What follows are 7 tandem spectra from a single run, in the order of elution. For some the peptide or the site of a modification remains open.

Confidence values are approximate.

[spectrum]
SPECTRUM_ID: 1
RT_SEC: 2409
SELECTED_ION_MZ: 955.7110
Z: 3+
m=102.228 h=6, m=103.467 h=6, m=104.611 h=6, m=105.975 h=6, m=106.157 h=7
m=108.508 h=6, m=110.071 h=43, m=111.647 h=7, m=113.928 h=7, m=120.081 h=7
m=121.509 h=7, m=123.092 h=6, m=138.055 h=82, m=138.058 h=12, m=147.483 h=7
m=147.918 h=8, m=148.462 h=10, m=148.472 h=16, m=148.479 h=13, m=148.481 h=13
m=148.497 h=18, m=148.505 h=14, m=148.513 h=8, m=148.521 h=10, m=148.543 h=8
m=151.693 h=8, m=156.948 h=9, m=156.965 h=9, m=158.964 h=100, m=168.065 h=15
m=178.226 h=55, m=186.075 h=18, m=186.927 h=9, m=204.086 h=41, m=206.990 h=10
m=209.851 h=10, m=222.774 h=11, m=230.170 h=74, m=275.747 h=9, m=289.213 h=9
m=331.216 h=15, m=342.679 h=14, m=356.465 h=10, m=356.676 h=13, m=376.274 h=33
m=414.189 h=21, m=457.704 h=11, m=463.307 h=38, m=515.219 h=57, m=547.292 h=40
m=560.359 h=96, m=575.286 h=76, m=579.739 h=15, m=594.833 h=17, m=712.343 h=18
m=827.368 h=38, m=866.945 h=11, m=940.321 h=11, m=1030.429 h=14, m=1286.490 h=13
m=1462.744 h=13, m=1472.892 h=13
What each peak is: 110.071 -> Imm-H, 230.170 -> whole tag, 331.216 -> a_1+, 356.676 -> b_4++, 376.274 -> y_1+, 414.189 -> b_5++, 457.704 -> b_6++, 463.307 -> y_2+, 515.219 -> b_7++, 547.292 -> a_3+, 560.359 -> y_3+, 575.286 -> b_3+, 579.739 -> b_8++, 712.343 -> b_4+, 827.368 -> b_5+
Potential peptides:
  (tmt)-ESEHDSDESSDDDSDS(ph)EEPSK(tmt) picked at isotope +1: speculative
  (tmt)-ESEHDSDESSDDDS(ph)DSEEPSK(tmt) picked at isotope +1: speculative
  (tmt)-ESEHDSDES(ph)SDDDSDSEEPSK(tmt) picked at isotope +1: speculative
  (tmt)-ESEHDSDESS(ph)DDDSDSEEPSK(tmt) picked at isotope +1: speculative
Same sequence; the site is what is uncertain.
Organism: Homo sapiens

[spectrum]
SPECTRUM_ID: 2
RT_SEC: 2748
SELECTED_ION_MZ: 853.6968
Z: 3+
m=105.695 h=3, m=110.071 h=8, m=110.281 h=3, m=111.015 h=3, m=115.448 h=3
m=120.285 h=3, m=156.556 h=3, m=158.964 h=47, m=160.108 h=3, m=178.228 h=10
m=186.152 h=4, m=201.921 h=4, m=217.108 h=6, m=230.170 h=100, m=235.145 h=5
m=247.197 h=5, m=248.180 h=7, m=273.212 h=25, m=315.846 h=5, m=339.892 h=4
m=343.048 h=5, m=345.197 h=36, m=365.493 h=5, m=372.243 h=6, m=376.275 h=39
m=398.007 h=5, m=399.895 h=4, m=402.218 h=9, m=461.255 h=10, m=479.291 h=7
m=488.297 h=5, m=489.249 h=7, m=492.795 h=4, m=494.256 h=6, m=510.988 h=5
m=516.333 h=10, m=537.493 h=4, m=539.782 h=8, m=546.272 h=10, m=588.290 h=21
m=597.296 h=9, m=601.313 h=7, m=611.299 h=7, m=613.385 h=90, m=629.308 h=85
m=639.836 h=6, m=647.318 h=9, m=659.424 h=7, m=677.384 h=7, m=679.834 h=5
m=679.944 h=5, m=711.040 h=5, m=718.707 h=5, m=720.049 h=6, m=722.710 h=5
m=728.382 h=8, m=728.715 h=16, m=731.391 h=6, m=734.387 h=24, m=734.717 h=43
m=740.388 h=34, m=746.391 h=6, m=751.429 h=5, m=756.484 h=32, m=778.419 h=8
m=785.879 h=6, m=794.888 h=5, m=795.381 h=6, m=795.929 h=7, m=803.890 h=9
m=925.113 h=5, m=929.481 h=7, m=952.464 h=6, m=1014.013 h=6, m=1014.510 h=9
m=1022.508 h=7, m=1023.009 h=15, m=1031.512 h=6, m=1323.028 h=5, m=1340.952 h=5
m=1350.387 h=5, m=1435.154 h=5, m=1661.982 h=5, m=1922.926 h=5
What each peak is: 110.071 -> Imm-H, 230.170 -> whole tag, 345.197 -> b_1+, 376.275 -> y_1+, 402.218 -> b_2+, 461.255 -> a_3+, 489.249 -> b_3+, 494.256 -> b_8++, 516.333 -> y_3-CH4SO+, 546.272 -> b_4+, 597.296 -> b_10-H3PO4++, 613.385 -> y_4-CH4SO+, 629.308 -> b_5-H2O+, 647.318 -> b_5+, 677.384 -> y_4+
Potential peptides:
  (tmt)-DGSGTPSRHS(ph)LS(ph)GSS(ph)PGM(ox)K(tmt): speculative
  (tmt)-DGSGTPSRHS(ph)LSGS(ph)S(ph)PGM(ox)K(tmt): speculative
  (tmt)-DGSGTPSRHS(ph)LS(ph)GS(ph)SPGM(ox)K(tmt): speculative
  (tmt)-DGSGTPS(ph)RHSLS(ph)GSS(ph)PGM(ox)K(tmt): speculative
Same sequence; the site is what is uncertain.
Organism: Homo sapiens

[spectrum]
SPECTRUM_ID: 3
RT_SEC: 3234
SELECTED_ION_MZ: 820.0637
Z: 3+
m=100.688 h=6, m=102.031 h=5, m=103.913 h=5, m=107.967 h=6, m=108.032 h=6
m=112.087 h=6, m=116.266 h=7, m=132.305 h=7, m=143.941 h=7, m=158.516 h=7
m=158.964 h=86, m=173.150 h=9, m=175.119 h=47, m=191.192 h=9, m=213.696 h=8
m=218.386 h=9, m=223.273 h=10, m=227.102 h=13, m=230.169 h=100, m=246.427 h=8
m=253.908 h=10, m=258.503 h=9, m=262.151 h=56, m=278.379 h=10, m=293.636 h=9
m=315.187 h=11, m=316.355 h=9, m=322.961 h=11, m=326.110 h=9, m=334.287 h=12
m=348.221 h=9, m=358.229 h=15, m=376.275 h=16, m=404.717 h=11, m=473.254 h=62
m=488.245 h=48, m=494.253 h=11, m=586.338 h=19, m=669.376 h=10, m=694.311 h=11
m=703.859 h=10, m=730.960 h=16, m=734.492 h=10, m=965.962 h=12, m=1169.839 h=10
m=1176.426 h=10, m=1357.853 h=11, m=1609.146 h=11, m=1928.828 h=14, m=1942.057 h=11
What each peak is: 112.087 -> Imm-R-NH3, 175.119 -> y_1+, 230.169 -> whole tag, 262.151 -> y_2+, 358.229 -> b_1+, 473.254 -> b_2+, 488.245 -> y_4+, 586.338 -> b_3+, 669.376 -> b_4-CH4SO+
Potential peptides:
  (tmt)-QDIM(ox)PEVDK(tmt)QSGS(ph)PESR picked at isotope +1: tentative
  (tmt)-QDIM(ox)PEVDK(tmt)QS(ph)GSPESR picked at isotope +1: speculative
Same sequence; the site is what is uncertain.

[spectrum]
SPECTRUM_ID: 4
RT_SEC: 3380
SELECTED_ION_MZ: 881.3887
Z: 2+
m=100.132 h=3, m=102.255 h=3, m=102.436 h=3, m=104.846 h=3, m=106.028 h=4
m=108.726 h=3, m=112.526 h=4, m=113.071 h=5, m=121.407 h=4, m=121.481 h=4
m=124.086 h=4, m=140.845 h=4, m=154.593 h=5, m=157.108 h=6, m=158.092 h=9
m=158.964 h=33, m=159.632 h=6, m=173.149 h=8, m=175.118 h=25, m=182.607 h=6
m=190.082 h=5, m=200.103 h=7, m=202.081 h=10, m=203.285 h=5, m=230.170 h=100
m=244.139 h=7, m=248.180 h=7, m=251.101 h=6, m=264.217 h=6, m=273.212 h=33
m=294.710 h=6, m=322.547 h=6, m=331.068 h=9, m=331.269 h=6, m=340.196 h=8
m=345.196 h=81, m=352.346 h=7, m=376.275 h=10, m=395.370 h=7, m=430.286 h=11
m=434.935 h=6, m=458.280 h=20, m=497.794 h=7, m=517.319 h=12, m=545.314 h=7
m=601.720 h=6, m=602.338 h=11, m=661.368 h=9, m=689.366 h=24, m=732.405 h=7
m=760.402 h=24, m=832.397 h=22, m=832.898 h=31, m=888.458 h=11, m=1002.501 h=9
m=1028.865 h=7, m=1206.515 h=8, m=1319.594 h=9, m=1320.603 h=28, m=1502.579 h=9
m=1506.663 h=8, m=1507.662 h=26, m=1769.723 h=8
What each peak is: 157.108 -> y_1-H2O+, 158.092 -> y_1-NH3+, 175.118 -> y_1+, 230.170 -> whole tag, 244.139 -> y_2-H3PO4+, 345.196 -> b_1+, 430.286 -> a_2+, 458.280 -> b_2+, 517.319 -> a_3+, 545.314 -> b_3+, 602.338 -> b_4+, 661.368 -> a_5+, 689.366 -> b_5+, 732.405 -> a_6+, 760.402 -> b_6+, 888.458 -> b_7+, 1002.501 -> b_8+
Potential peptides:
  (tmt)-DLSGSAQNSGC(cam)LS(ph)R picked at isotope +1: fair
  (tmt)-DLSGSAQN(deam)S(ph)GC(cam)LSR: speculative
Organism: Homo sapiens

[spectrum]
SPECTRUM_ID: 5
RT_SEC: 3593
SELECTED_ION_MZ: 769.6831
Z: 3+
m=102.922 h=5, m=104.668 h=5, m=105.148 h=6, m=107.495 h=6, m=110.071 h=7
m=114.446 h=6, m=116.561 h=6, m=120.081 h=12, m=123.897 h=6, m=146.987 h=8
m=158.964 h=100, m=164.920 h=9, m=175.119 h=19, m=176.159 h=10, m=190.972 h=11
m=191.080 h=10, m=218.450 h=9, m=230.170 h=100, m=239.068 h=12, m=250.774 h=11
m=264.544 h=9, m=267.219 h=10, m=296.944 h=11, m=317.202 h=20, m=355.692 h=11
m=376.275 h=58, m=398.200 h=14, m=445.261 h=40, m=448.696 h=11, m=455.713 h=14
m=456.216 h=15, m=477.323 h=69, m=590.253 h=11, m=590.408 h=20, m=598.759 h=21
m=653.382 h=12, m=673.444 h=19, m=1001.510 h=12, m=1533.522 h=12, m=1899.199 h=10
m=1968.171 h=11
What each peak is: 110.071 -> Imm-H, 120.081 -> Imm-F, 230.170 -> whole tag, 317.202 -> b_1+, 376.275 -> y_1+, 398.200 -> b_6-H3PO4++, 445.261 -> b_2+, 455.713 -> b_7-H3PO4++, 456.216 -> b_7-H3PO4++ M+1, 477.323 -> y_2+, 590.408 -> y_3+, 598.759 -> b_10-H3PO4++, 673.444 -> y_4-CH4SO+
Potential peptides:
  (tmt)-SQHS(ph)SGN(deam)GNDFEM(ox)ITK(tmt): good
Organism: Homo sapiens; Order not shown by the fragments: H3-M13

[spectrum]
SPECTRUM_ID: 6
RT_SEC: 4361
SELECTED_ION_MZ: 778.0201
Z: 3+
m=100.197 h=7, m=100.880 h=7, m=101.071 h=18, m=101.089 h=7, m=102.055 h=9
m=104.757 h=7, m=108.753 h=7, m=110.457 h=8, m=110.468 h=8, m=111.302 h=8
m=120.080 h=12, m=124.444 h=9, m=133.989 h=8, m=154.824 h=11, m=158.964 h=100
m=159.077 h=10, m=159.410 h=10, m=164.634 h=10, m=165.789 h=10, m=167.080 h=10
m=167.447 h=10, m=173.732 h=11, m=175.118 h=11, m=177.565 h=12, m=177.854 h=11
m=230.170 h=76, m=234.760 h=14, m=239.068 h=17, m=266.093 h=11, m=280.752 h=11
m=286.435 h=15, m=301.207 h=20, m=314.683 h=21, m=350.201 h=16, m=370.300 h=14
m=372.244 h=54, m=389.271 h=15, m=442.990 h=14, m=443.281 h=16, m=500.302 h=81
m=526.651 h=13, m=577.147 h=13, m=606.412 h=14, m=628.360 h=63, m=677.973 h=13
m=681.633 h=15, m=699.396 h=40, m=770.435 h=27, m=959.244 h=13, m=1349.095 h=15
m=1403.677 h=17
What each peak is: 101.071 -> Imm-Q, 120.080 -> Imm-F, 230.170 -> whole tag, 301.207 -> b_1+, 372.244 -> b_2+, 500.302 -> b_3+, 628.360 -> b_4+, 699.396 -> b_5+, 770.435 -> b_6+
Potential peptides:
  (tmt)-AAQQAASSSGQGQQAQT(ph)PTGF picked at isotope +2: speculative
  (tmt)-AAQQAAS(ph)SSGQGQQAQTPTGF picked at isotope +2: speculative
  (tmt)-AAQQAASS(ph)SGQGQQAQTPTGF picked at isotope +2: speculative
  (tmt)-AAQQAASSS(ph)GQGQQAQTPTGF picked at isotope +2: speculative
Same sequence; the site is what is uncertain.

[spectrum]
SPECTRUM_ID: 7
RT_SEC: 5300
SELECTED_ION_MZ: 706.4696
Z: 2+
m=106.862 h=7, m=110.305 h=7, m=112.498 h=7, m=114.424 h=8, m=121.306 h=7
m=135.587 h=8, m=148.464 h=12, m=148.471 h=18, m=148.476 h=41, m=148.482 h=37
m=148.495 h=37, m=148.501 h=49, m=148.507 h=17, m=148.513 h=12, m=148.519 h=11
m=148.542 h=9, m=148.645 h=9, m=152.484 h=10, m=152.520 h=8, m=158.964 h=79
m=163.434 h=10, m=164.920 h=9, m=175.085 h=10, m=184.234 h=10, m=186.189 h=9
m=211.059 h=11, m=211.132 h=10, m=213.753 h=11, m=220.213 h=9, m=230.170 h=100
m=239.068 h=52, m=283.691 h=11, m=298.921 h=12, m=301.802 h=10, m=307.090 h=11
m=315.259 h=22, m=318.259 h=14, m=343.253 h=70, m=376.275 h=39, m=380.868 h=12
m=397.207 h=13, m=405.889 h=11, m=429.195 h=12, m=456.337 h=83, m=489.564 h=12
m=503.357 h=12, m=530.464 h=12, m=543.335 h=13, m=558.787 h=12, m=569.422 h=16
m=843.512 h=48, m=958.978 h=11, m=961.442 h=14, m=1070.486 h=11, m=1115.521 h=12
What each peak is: 230.170 -> whole tag, 315.259 -> a_1+, 343.253 -> b_1+, 456.337 -> b_2+, 569.422 -> b_3+
Potential peptides:
  (tmt)-LILYFK(tmt)R picked at isotope +1: tentative

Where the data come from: The biological material was derived from Homo sapiens. The study asks how melanoma-secreted factors change tumor-associated and peripheral blood B cells. EBV-immortalized B cells from melanoma patients were cultured in autologous melanoma-conditioned medium or control (mock) medium and profiled by TMT-labelled proteomics and phosphoproteomics alongside RNA-seq. SDS lysis, FASP tryptic digestion, C18 desalting, TMT 10plex labelling, pooling, off-line high-pH reversed-phase fractionation (12 fractions), TiO2 phosphopeptide enrichment; nanoLC-MS/MS on Orbitrap Fusion Lumos. Recorded for this sample: material: EBV-immortalized B cells (peripheral blood and tumor-associated); extract: TiO2 phosphopeptide enrichment; fraction: 9. The protein sample was treated with trypsin for digestion. Run on Orbitrap Fusion Lumos, fragmented with HCD.